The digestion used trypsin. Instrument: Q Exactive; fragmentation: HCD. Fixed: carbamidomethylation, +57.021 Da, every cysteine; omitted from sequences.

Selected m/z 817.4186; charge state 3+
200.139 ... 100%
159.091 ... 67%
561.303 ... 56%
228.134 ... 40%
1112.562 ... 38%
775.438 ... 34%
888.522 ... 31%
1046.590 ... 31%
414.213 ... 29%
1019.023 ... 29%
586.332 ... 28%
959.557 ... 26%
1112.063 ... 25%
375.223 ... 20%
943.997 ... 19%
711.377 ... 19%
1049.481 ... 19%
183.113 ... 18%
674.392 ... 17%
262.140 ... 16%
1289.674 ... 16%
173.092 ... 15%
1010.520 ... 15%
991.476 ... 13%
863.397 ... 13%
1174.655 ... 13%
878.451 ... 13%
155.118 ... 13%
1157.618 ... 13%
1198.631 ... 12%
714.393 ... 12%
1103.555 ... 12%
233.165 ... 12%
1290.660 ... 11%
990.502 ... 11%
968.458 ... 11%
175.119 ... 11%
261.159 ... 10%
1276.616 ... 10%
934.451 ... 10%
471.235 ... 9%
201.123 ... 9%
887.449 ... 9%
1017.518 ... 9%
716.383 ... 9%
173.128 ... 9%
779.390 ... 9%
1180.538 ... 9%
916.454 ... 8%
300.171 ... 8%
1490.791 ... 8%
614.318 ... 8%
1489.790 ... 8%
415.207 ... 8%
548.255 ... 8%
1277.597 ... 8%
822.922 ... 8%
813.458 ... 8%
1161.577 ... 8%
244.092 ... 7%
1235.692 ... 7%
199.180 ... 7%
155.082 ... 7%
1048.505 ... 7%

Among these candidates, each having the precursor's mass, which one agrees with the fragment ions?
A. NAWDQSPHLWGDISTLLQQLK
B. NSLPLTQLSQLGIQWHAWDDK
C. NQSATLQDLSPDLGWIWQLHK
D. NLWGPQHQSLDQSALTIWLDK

D
b and y ions matched to peaks: 1 for A, 1 for B, 0 for C and 20 for D.

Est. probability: 99%
Annotated peaks: 155.082 int(GP); 159.091 imm. W; 173.128 int(SL-28); 183.113 int(SL-18); 200.139 a2; 201.123 int(SL); 228.134 b2; 244.092 int(DQ); 262.140 y2; 300.171 int(LW); 375.223 y3; 414.213 b3; 471.235 b4; 561.303 y4; 674.392 y5; 775.438 y6; 888.522 y7; 959.557 y8; 990.502 y17^2+; 1010.520 y18-17^2+; 1019.023 y18^2+; 1046.590 y9; 1048.505 b9; 1103.555 y19-17^2+; 1112.063 y19^2+; 1112.562 y19^2+ isotope; 1157.618 y10-17; 1161.577 b10; 1174.655 y10; 1276.616 b11; 1289.674 y11; 1489.790 y13; 1490.791 y13 isotope